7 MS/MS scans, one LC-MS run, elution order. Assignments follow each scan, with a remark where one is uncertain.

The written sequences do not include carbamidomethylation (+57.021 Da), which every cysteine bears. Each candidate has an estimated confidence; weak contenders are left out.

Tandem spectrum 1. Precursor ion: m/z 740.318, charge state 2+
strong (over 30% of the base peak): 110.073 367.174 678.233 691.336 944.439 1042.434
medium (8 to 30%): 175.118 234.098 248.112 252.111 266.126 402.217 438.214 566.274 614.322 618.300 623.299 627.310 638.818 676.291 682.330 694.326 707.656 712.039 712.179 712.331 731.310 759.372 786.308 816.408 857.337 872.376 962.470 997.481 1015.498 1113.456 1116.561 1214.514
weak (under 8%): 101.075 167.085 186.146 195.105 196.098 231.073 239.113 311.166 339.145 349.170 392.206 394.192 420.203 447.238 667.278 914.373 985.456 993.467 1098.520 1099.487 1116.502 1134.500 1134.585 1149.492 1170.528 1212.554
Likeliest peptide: AGHTAGAGAGAGTRAS[Phospho]S, fair / AGHTAGAGAGAGT[Phospho]RASS, speculative
The peaks do not settle the modification site.
Neutral mass: 1478.621 Da
Assigned peaks, assuming the first:
* 786.308 = y8
* 857.337 = y9
* 914.373 = y10
* 1042.434 = y12
* 1113.456 = y13
* 1214.514 = y14
* 676.291 = y15 2+
* 266.126 = b3
* 367.174 = b4
* 438.214 = b5
* 566.274 = b7
* 623.299 = b8
* 694.326 = b9
* 402.217 = y4-H3PO4
* 759.372 = y9-H3PO4
* 816.408 = y10-H3PO4
* 944.439 = y12-H3PO4
* 1015.498 = y13-H3PO4
* 1116.561 = y14-H3PO4
* 627.310 = y15-H3PO4 2+
* 667.278 = y15-H2O 2+
* 248.112 = b3-H2O
* 420.203 = b5-H2O
* 638.818 = b16-H3PO4 2+
* 691.336 = parent-H3PO4 2+
* 731.310 = parent-H2O 2+
* 239.113 = internal HT
* 110.073 = immonium H

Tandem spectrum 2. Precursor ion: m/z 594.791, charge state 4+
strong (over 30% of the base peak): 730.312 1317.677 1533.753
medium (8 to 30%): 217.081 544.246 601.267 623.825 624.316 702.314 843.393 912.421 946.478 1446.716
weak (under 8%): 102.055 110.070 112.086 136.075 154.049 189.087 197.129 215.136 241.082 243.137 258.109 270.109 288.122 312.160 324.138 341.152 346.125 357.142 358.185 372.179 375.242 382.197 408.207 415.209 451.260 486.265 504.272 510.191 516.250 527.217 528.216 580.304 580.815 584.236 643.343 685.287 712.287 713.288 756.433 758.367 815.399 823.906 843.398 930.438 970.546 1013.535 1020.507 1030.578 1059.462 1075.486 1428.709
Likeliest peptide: NSRGEGEISEASEEQIRELSR, firm
Chemical formula: C94H158N32O40; Monoisotopic mass: 2375.1313 Da; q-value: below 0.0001; Neutral mass: 2375.135 Da
Assigned peaks:
* 375.242 = y3
* 504.272 = y4
* 451.260 = y7 2+
* 1030.578 = y8
* 580.304 = y9 2+
* 623.825 = y10 2+
* 1317.677 = y11
* 1446.716 = y12
* 1533.753 = y13
* 823.906 = y14 2+
* 358.185 = b3
* 415.209 = b4
* 544.246 = b5
* 601.267 = b6
* 730.312 = b7
* 843.398 = b8
* 930.438 = b9
* 1059.462 = b10
* 486.265 = y4-H2O
* 643.343 = y5-NH3
* 756.433 = y6-NH3
* 1013.535 = y8-NH3
* 1428.709 = y12-H2O
* 758.367 = y13-H2O 2+
* 815.399 = y14-NH3 2+
* 341.152 = b3-NH3
* 527.217 = b5-NH3
* 584.236 = b6-NH3
* 712.287 = b7-H2O
* 713.288 = b7-NH3
* 357.142 = b7-NH3 2+
* 912.421 = b9-H2O
* 516.250 = a5
* 702.314 = a7
* 189.087 = internal SE-CO
* 217.081 = internal SE
* 258.109 = internal EQ
* 346.125 = internal SEE
* 102.055 = immonium E
* 112.086 = immonium R-NH3

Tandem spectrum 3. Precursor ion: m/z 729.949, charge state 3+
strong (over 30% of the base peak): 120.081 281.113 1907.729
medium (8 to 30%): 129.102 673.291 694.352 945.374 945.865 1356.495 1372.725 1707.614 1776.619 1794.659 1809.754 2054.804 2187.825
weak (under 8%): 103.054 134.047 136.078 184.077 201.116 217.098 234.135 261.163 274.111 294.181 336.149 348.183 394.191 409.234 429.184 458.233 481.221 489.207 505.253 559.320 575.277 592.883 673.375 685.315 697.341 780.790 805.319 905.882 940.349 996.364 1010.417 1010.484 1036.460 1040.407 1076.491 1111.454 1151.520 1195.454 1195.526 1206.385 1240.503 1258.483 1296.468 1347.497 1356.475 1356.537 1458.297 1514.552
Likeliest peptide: KEEAKEES[Phospho]DDDM[Oxidation]GFSLFD, good
Chemical formula: C88H131N20O41PS; Monoisotopic mass: 2186.8239 Da; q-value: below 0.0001; Neutral mass: 2186.825 Da
Assigned peaks:
* 134.047 = y1
* 281.113 = y2
* 394.191 = y3
* 481.221 = y4
* 685.315 = y6
* 458.233 = b4
* 1356.475 = b11
* 1707.614 = b14
* 1794.659 = b15
* 1907.729 = b16
* 2054.804 = b17
* 697.341 = b6-H2O
* 1258.483 = b11-H3PO4
* 805.319 = b14-H3PO4 2+
* 1776.619 = b15-H2O
* 1809.754 = b16-H3PO4
* 945.374 = b16-H2O 2+
* 945.865 = b16-NH3 2+
* 2187.825 = parent
* 120.081 = immonium F

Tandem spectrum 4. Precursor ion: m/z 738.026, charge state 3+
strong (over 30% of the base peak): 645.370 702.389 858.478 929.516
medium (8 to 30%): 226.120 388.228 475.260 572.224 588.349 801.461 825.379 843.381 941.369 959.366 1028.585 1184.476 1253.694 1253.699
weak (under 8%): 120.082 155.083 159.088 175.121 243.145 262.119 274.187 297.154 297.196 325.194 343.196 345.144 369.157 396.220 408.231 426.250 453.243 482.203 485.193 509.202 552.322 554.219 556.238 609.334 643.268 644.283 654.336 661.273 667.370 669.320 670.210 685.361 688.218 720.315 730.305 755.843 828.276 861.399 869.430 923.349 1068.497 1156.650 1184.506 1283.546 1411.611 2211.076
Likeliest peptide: SS[Phospho]STSSAASLPGAVAGVGGISNVR, speculative / SSS[Phospho]TSSAASLPGAVAGVGGISNVR, speculative / S[Phospho]SSTSSAASLPGAVAGVGGISNVR, speculative / SSSTS[Phospho]SAASLPGAVAGVGGISNVR, speculative
The peaks do not settle the modification site.
Neutral mass: 2211.056 Da
Assigned peaks, assuming the first:
* 175.121 = y1
* 274.187 = y2
* 388.228 = y3
* 475.260 = y4
* 588.349 = y5
* 645.370 = y6
* 702.389 = y7
* 801.461 = y8
* 858.478 = y9
* 929.516 = y10
* 1028.585 = y11
* 1156.650 = y13
* 1253.694 = y14
* 688.218 = b7
* 959.366 = b10
* 1184.476 = b13
* 1283.546 = b14
* 1411.611 = b16
* 685.361 = y7-NH3
* 345.144 = b4-H3PO4
* 670.210 = b7-H2O
* 661.273 = b8-H3PO4
* 828.276 = b9-H2O
* 861.399 = b10-H3PO4
* 941.369 = b10-H2O
* 226.120 = internal PGA
* 343.196 = internal AASL
* 453.243 = internal PGAVAG

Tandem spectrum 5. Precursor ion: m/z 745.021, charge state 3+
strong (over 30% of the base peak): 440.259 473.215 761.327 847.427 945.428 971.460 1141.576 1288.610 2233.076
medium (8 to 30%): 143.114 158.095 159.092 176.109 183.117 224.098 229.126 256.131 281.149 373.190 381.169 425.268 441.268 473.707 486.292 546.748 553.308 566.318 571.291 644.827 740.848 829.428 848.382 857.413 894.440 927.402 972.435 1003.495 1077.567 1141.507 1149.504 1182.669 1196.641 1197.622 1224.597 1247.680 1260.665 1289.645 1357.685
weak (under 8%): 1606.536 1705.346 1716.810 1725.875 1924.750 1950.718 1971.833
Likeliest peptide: DM[Oxidation]LRPDLNIGFPSPGS[Phospho]PPAR, good
Chemical formula: C94H150N27O32PS; Monoisotopic mass: 2232.0399 Da; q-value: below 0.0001; Neutral mass: 2232.041 Da
Assigned peaks:
* 440.259 = y4
* 761.327 = y7
* 381.169 = y7 2+
* 848.382 = y8
* 945.428 = y9
* 473.215 = y9 2+
* 546.748 = y10 2+
* 1149.504 = y11
* 857.413 = b7
* 971.460 = b8
* 1141.576 = b10
* 571.291 = b10 2+
* 1288.610 = b11
* 644.827 = b11 2+
* 158.095 = y1-NH3
* 229.126 = y2-NH3
* 847.427 = y9-H3PO4
* 927.402 = y9-H2O
* 1077.567 = b10-CH4SO
* 829.428 = a7

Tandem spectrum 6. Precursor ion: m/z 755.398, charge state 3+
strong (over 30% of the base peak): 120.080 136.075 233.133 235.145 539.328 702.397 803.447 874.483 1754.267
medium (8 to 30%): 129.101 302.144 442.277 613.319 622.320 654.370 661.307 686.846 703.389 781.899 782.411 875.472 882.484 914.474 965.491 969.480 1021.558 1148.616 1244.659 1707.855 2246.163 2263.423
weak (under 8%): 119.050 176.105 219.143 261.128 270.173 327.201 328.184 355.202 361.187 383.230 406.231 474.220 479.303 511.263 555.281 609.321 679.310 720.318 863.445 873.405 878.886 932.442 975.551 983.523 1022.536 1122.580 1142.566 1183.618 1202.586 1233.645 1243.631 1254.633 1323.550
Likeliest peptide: M[Oxidation]IPTKPMVVETFATYPPLGR, fair / MIPTKPM[Oxidation]VVETFATYPPLGR, speculative
The peaks do not settle the modification site.
Neutral mass: 2263.172 Da
Assigned peaks, assuming the first:
* 442.277 = y4
* 539.328 = y5
* 270.173 = y5 2+
* 702.397 = y6
* 803.447 = y7
* 874.483 = y8
* 1021.558 = y9
* 1122.580 = y10
* 261.128 = b2
* 914.474 = b8
* 1243.631 = b11
* 622.320 = b11 2+
* 781.899 = b14 2+
* 863.445 = b15 2+
* 1233.645 = y11-H2O
* 782.411 = y14-NH3 2+
* 613.319 = b11-H2O 2+
* 686.846 = b12-H2O 2+
* 1707.855 = b15-H2O
* 233.133 = a2
* 327.201 = internal PTK
* 654.370 = internal PTKPMV
* 120.080 = immonium F
* 136.075 = immonium Y

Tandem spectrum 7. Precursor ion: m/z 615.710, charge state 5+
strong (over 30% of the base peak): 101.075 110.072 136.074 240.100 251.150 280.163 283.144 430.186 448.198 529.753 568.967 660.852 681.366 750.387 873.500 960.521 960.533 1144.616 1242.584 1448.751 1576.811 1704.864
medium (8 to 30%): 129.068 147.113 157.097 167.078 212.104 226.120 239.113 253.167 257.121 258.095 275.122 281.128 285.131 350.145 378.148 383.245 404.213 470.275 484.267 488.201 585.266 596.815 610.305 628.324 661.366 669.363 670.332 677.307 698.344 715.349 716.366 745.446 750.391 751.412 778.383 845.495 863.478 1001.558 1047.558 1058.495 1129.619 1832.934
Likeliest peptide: YFHHLLRPQQQQQQPSPLS[Phospho]PNSHVK, firm
Chemical formula: C134H205N42O40P; Monoisotopic mass: 3073.5036 Da; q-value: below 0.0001; Neutral mass: 3073.514 Da
Assigned peaks:
* 147.113 = y1
* 383.245 = y3
* 470.275 = y4
* 681.366 = y6
* 1058.495 = y9
* 529.753 = y9 2+
* 1242.584 = y11
* 448.198 = b3
* 585.266 = b4
* 698.344 = b5
* 484.267 = b7 2+
* 596.815 = b9 2+
* 660.852 = b10 2+
* 1448.751 = b11
* 1576.811 = b12
* 1704.864 = b13
* 568.967 = b13 3+
* 1832.934 = b14
* 750.391 = y7-H3PO4
* 863.478 = y8-H3PO4
* 960.521 = y9-H3PO4
* 1144.616 = y11-H3PO4
* 677.307 = y12-NH3 2+
* 430.186 = b3-H2O
* 1047.558 = b8-NH3
* 716.366 = b11-NH3 2+
* 283.144 = a2
* 212.104 = internal PN
* 226.120 = internal PQ
* 251.150 = internal HL
* 110.072 = immonium H
* 136.074 = immonium Y

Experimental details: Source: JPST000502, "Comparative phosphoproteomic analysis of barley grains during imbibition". The study asks how after-ripening, which reduces grain dormancy, changes phosphosignaling in barley embryos during water imbibition. Freshly harvested and after-ripened half-grains were imbibed for 0, 1, 3 and 10 h, and the phosphoproteomes of the dissected embryos were compared. Peptides were generated by digestion with trypsin. Analysis was carried out on TripleTOF 5600.